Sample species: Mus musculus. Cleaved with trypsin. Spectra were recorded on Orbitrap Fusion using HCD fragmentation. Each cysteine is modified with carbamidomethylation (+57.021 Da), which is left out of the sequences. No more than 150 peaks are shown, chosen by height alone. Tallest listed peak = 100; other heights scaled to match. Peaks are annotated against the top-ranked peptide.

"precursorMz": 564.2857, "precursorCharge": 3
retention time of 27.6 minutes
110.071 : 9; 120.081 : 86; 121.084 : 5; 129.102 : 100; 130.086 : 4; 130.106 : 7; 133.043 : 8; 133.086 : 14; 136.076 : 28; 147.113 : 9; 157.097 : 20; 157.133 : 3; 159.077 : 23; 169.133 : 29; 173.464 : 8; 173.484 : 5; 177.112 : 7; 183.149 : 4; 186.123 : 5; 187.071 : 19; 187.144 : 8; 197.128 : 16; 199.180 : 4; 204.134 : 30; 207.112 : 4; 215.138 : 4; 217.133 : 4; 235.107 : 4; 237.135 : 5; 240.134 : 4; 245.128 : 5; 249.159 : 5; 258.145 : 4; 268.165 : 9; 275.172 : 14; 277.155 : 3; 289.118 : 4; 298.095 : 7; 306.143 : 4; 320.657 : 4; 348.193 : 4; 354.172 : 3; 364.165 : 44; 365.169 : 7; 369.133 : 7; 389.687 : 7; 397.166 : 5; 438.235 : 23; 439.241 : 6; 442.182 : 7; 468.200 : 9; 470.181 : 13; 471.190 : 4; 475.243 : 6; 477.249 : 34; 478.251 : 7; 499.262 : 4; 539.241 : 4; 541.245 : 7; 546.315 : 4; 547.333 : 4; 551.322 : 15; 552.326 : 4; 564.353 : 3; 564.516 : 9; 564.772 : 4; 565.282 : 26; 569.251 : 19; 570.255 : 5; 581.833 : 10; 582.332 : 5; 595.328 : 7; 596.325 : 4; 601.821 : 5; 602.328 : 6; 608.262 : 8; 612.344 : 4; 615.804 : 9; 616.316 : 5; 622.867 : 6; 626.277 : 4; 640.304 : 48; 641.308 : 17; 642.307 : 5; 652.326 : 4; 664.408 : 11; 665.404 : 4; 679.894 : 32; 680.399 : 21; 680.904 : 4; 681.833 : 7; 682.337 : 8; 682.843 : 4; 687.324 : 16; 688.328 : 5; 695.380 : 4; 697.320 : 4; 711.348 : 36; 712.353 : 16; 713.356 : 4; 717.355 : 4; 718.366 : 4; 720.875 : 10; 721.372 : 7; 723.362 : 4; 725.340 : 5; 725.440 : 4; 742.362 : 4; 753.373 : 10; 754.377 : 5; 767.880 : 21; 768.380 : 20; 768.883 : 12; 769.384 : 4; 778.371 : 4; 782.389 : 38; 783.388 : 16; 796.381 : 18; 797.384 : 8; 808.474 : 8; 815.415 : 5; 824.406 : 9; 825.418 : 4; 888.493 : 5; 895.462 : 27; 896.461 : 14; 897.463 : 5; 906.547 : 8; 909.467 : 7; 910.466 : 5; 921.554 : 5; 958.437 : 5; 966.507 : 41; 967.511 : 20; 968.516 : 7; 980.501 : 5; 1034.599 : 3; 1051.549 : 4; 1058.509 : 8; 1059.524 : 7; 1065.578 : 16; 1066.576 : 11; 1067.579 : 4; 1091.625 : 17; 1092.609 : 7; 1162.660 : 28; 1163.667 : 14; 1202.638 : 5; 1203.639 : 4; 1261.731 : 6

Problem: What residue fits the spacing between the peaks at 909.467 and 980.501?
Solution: The peaks are 71.034 apart, matching alanine (A) with residue mass 71.037.

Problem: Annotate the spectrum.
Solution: y1 (147.113), y2 (204.134), y3 (364.165), y4 (477.249), y5 2+ (320.657), y6 (711.348), y7 (782.389), y8 (895.462), y9 (966.507), y10 (1065.578), y11 (1202.638), y11 2+ (601.821), y12 2+ (681.833), y13 2+ (717.355), y14 2+ (767.880), b2 (157.097), b3 (258.145), b6 (626.277), b7 (725.340), b8 (796.381), b9 (909.467), b10 (980.501), y1-NH3 (130.086), y2-H2O (186.123), y9-NH3 2+ (475.243), b3-H2O (240.134), b6-H2O (608.262), b7-H2O 2+ (354.172), b8-H2O (778.371), b8-H2O 2+ (389.687), a2 (129.102), a8 (768.380), AY-CO internal (207.112), AY internal (235.107), HV internal (237.135), YL-CO internal (249.159), YL internal (277.155), CH internal (298.095), AAY internal (306.143), AYL internal (348.193), ACH internal (369.133), CHV internal (397.166), ACHV internal (468.200), TACH internal (470.181), Imm-H (110.071), Imm-C(cam) (133.043), Imm-Y (136.076), a2 isotope (130.106), y3 isotope (365.169), y4 isotope (478.251), y11 2+ isotope (602.328), y12 2+ isotope (682.337), y12 2+ 2nd isotope (682.843), y6 isotope (712.353), y6 2nd isotope (713.356), a8 isotope (769.384), y7 isotope (783.388), b8 isotope (797.384), y8 isotope (896.461), y8 2nd isotope (897.463), b9 isotope (910.466), y9 isotope (967.511), y9 2nd isotope (968.516), y10 isotope (1066.576), y10 2nd isotope (1067.579), y11 isotope (1203.639)

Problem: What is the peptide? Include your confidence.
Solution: GVTACHVALAAYLCGK (confidence 99%)

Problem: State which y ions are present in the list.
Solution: y1, y2, y3, y4, y5, y6, y7, y8, y9, y10, y11, y12, y13 and y14.

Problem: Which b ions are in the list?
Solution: b2, b3, b6, b7, b8, b9 and b10.

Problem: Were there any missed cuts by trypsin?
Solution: None were missed.